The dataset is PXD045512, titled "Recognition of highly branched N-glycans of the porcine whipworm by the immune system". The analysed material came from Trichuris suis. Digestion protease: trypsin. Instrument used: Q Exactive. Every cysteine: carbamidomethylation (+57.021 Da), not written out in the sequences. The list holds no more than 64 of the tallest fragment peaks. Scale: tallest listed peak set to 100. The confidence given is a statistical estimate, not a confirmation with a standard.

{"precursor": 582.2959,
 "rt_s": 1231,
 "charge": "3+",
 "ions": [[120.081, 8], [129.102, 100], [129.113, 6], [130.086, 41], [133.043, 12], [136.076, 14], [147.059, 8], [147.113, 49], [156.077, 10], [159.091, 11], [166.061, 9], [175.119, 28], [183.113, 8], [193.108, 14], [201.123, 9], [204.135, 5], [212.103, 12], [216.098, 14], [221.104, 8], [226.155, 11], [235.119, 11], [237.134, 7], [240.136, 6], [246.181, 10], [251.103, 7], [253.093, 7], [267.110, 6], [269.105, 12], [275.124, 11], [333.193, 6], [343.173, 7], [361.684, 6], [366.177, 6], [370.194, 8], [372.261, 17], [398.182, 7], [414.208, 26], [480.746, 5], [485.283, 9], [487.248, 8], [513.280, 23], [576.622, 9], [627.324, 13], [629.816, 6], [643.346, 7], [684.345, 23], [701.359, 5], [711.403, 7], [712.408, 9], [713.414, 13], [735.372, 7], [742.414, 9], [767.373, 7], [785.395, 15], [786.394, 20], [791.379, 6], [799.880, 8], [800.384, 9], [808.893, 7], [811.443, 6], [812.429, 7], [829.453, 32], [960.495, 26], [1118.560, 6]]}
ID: RGEAVNGTMSVRPNEK 0.99
Share of listed intensity explained: 59%
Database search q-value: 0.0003
Observed mass: 1743.866 Da
Assigned peaks:
- y1, 147.113
- y4, 487.248
- y5, 643.346
- y6, 742.414
- y7, 829.453
- y8, 960.495
- y8^2, 480.746
- y10, 1118.560
- b3, 343.173
- b4, 414.208
- b5, 513.280
- b6, 627.324
- b7, 684.345
- b8, 785.395
- b12^2, 629.816
- b14^2, 735.372
- b15^2, 799.880
- y1-H2O, 129.102
- y1-NH3, 130.086
- y4-H2O^2, 235.119
- y7-H2O, 811.443
- y7-NH3, 812.429
- b8-H2O, 767.373
- b15-NH3^2, 791.379
- a1, 129.113
- a5, 485.283
- p-NH3^3, 576.622
- PN internal, 212.103
- b15^2 13C, 800.384